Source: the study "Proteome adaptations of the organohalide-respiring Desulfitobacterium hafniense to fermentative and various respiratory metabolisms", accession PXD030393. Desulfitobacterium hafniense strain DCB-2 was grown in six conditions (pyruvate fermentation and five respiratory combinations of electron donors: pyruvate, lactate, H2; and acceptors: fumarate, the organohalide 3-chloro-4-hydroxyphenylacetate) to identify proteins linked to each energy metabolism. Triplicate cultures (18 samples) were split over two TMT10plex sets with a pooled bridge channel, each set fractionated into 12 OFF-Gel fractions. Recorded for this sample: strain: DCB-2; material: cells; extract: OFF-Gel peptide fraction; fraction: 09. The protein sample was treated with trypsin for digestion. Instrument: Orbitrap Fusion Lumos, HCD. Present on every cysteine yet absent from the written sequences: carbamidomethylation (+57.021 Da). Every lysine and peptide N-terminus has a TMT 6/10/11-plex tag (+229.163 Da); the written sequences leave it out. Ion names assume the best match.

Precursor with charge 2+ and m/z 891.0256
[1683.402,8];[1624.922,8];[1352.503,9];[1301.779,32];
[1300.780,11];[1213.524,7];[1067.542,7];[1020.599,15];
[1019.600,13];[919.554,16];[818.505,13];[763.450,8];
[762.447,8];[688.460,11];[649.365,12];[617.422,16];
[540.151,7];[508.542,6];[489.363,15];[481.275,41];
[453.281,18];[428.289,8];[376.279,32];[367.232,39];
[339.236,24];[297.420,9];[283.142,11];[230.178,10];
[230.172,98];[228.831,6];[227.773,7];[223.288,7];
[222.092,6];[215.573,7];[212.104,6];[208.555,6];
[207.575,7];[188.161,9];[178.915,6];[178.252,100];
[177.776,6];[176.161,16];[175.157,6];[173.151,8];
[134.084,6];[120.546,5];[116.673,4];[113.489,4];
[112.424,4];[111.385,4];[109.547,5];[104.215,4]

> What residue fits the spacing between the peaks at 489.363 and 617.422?
Observed difference: 128.059. Matching residue: glutamine (Q). Residue mass: 128.059.

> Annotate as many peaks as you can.
376.279: y1 | 489.363: y2 | 617.422: y3 | 688.460: y4 | 1019.600: y7 | 1300.780: y10 | 367.232: b1 | 481.275: b2 | 649.365: b4 | 762.447: b5 | 339.236: a1 | 453.281: a2 | 283.142: int. NPA | 230.172: tag ion | 1020.599: y7 M+1

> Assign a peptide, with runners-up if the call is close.
HNPAITTEAQIK (99%)

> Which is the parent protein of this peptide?
Copper-exporting P-type ATPase (Dhaf_3727, B8FRI3), residues 131 to 142.

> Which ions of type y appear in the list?
y1, y2, y3, y4, y7 and y10.